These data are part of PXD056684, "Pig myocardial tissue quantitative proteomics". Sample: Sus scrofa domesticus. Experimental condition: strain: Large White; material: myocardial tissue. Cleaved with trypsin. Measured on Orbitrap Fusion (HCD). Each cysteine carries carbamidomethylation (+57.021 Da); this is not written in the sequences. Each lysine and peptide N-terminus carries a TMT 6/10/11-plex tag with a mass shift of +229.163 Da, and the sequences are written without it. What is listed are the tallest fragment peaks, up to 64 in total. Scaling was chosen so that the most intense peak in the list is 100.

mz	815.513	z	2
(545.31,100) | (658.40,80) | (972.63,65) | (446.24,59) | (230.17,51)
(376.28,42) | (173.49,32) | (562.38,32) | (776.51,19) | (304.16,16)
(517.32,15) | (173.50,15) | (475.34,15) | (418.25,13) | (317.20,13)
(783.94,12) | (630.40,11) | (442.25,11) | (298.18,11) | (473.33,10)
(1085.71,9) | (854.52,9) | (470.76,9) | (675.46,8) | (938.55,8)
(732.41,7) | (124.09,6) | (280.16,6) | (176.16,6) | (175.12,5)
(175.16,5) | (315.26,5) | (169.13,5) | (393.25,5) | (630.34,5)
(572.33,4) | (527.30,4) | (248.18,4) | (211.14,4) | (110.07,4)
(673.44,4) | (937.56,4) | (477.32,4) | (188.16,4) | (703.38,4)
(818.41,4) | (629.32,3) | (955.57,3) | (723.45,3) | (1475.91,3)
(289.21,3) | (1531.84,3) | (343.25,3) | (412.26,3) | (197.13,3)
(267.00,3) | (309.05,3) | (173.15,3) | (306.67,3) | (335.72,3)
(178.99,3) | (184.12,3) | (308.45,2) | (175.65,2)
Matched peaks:
y1 376.28
y2 475.34
y3 562.38
y4 675.46
y5 776.51
y7 972.63
y8 1085.71
b1 317.20
b2 446.24
b3 545.31
b4 658.40
b6 854.52
b7 955.57
b3-H2O 527.30
b7-H2O 937.56
a1 289.21
a2 418.25
a3 517.32
a4 630.40
int PV-CO 169.13
int PV 197.13
int IP 211.14
int PVT-H2O 280.16
int PVT 298.18
cleaved tag 230.17
Top hit: SEVIPVTISVK (0.99)
Measured neutral mass: 1629.011 Da
Residues the ladder does not order: P5-V6